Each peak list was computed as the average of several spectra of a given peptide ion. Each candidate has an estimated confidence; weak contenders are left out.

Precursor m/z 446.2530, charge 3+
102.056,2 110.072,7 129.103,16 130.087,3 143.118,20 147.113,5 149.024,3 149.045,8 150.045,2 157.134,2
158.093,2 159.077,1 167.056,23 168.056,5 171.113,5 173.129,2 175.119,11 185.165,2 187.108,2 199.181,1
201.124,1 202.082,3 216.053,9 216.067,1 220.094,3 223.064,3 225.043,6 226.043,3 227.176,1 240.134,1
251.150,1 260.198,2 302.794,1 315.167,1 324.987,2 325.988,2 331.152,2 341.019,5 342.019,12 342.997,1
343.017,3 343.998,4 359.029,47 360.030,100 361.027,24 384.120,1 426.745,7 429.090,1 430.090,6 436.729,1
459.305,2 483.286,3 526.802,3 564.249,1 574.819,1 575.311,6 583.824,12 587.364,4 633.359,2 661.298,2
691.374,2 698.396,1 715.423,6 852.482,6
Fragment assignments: a2+ (143.12); y10++ (583.82); y1+ (175.12); H immonium (110.07); y7++ (426.75); y6+ (715.42); y10-NH3++ (575.31); y7+ (852.48); b2+ (171.11); y5+ (587.36); y8++ (483.29); y9++ (526.80); y4+ (459.31); y1-NH3+ (158.09); y11++ (633.36); internal NSL (315.17); y6-NH3+ (698.40); y10-H2O++ (574.82)
Putative IDs:
1. AVNSLHQQGVKR: firm
Order not fixed by the main ion series: G9-K11

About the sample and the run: Sample: Escherichia coli. Frag. method: HCD.